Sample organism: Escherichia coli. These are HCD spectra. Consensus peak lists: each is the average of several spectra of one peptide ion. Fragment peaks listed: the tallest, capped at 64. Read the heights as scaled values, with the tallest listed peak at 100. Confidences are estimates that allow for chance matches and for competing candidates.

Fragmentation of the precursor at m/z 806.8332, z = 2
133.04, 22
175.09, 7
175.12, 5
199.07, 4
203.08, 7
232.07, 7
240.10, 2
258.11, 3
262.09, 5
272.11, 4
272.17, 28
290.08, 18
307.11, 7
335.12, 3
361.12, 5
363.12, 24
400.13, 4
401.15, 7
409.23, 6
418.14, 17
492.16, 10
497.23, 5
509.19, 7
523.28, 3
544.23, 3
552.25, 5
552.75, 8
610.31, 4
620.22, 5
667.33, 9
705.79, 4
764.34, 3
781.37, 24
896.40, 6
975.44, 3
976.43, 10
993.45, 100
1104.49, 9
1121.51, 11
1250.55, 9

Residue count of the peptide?
Its length is 14 residues.

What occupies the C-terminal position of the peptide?
Arginine (R)

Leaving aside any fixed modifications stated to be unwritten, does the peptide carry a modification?
Yes, this peptide carries carbamidomethylation on C3.

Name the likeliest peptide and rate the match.
MAC(cam)EQPDNGSNHPR
Estimated confidence: very high

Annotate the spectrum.
133.04 immonium C(cam); 175.09 a2; 175.12 y1; 203.08 b2; 232.07 int AC(cam); 240.10 int EQ-H2O; 258.11 int EQ; 262.09 int C(cam)E-CO; 272.17 y2; 290.08 int C(cam)E; 335.12 a3; 361.12 int AC(cam)E; 363.12 b3; 400.13 int C(cam)EQ-H2O; 409.23 y3; 418.14 int C(cam)EQ; 492.16 b4; 497.23 y9++; 523.28 y4; 552.25 y10-H2O++; 552.75 y10-NH3++; 610.31 y5; 620.22 b5; 667.33 y6; 705.79 y12++; 764.34 y7-NH3; 781.37 y7; 896.40 y8; 975.44 y9-H2O; 976.43 y9-NH3; 993.45 y9; 1104.49 y10-NH3; 1121.51 y10; 1250.55 y11